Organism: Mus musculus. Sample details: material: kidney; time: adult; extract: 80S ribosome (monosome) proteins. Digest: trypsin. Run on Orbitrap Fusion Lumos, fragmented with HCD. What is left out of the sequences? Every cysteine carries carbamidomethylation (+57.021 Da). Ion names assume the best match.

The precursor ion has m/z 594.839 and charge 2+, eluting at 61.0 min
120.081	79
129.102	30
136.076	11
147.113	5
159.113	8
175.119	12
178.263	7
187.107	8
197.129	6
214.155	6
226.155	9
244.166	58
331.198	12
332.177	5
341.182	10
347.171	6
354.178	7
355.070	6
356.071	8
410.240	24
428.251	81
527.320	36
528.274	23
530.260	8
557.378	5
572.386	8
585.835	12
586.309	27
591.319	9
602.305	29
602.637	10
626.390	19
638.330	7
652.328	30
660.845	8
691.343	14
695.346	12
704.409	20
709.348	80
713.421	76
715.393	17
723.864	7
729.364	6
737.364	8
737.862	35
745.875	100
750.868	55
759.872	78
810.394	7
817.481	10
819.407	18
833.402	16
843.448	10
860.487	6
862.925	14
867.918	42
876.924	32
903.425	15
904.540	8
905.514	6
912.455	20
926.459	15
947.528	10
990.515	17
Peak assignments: no assignments
Top hit: no confident match